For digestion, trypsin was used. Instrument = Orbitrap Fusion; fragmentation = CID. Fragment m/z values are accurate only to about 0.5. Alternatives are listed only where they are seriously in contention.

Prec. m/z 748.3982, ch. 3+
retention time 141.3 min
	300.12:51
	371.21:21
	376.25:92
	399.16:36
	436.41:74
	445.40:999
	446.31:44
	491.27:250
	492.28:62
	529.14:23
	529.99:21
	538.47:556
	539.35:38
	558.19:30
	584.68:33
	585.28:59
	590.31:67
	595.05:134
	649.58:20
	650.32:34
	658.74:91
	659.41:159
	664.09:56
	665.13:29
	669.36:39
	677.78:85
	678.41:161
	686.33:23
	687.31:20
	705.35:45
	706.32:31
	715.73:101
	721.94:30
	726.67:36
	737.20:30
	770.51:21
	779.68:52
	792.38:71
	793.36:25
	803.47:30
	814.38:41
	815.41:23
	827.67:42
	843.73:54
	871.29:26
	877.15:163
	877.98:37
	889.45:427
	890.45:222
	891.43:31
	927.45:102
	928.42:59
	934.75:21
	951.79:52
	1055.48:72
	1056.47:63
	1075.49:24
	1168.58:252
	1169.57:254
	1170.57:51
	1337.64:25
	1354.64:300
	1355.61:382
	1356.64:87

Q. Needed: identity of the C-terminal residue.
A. That is lysine (K).

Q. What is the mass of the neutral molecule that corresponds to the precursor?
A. 2242.173 Da, where the mass equals 3 times (m/z − 1.00728).

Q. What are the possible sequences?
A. VELSEQQLQLWPSDVDK(tmt) - 0.99

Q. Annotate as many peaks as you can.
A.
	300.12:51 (unassigned)
	371.21:21 (unassigned)
	376.25:92 (y1)
	399.16:36 (unassigned)
	436.41:74 (unassigned)
	445.40:999 (y6++)
	446.31:44 (unassigned)
	491.27:250 (y2)
	492.28:62 (y2 isotope)
	529.14:23 (unassigned)
	529.99:21 (unassigned)
	538.47:556 (y7++)
	539.35:38 (unassigned)
	558.19:30 (b5)
	584.68:33 (unassigned)
	585.28:59 (unassigned)
	590.31:67 (y3)
	595.05:134 (y8++)
	649.58:20 (unassigned)
	650.32:34 (unassigned)
	658.74:91 (y9++)
	659.41:159 (unassigned)
	664.09:56 (unassigned)
	665.13:29 (unassigned)
	669.36:39 (unassigned)
	677.78:85 (b11++)
	678.41:161 (unassigned)
	686.33:23 (b6)
	687.31:20 (unassigned)
	705.35:45 (y4)
	706.32:31 (unassigned)
	715.73:101 (y10++)
	721.94:30 (unassigned)
	726.67:36 (unassigned)
	737.20:30 (unassigned)
	770.51:21 (unassigned)
	779.68:52 (unassigned)
	792.38:71 (y5)
	793.36:25 (y5 isotope)
	803.47:30 (unassigned)
	814.38:41 (b7)
	815.41:23 (b7 isotope)
	827.67:42 (unassigned)
	843.73:54 (unassigned)
	871.29:26 (unassigned)
	877.15:163 (b15++)
	877.98:37 (unassigned)
	889.45:427 (y6)
	890.45:222 (y6 isotope)
	891.43:31 (unassigned)
	927.45:102 (b8)
	928.42:59 (b8 isotope)
	934.75:21 (unassigned)
	951.79:52 (unassigned)
	1055.48:72 (b9)
	1056.47:63 (unassigned)
	1075.49:24 (y7)
	1168.58:252 (b10)
	1169.57:254 (unassigned)
	1170.57:51 (unassigned)
	1337.64:25 (b11-NH3)
	1354.64:300 (b11)
	1355.61:382 (unassigned)
	1356.64:87 (unassigned)

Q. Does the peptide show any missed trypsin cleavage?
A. None present.

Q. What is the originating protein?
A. 2',3'-cyclic-nucleotide 3'-phosphodiesterase (CNP, P09543), residues 300 to 316.

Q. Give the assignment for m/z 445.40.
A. That's y6++ at m/z 445.40, in other words the last 6 residues (PSDVDK), charge 2+.

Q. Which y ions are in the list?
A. y1, y2, y3, y4, y5, y6, y7, y8, y9 and y10.